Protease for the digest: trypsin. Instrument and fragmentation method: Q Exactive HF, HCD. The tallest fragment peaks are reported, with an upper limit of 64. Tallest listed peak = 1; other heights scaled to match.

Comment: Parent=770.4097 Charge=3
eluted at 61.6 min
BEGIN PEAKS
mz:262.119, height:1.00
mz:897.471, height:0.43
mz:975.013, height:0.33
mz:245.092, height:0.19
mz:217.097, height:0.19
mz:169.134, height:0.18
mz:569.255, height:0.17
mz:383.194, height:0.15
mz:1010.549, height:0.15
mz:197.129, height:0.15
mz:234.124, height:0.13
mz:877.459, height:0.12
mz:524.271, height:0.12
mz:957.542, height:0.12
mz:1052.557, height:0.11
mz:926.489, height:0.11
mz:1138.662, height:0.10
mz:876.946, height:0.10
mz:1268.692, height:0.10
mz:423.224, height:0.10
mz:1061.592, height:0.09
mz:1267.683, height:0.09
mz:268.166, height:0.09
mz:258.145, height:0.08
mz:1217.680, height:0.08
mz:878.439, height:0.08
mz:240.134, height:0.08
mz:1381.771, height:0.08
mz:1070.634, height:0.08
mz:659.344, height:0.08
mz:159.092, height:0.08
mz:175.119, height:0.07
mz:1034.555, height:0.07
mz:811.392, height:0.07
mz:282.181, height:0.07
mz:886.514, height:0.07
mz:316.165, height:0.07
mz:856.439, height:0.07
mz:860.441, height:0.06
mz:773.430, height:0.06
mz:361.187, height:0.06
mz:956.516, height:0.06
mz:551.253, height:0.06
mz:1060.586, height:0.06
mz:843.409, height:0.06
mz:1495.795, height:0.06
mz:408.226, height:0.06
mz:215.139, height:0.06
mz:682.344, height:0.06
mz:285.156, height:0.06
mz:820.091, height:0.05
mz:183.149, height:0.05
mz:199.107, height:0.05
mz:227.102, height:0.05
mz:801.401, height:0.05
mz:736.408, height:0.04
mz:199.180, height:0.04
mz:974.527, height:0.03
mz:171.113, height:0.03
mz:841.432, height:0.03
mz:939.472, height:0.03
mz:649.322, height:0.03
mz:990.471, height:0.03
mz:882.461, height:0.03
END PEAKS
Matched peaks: -
Best match: no confident match
Observed mass: 2308.207 Da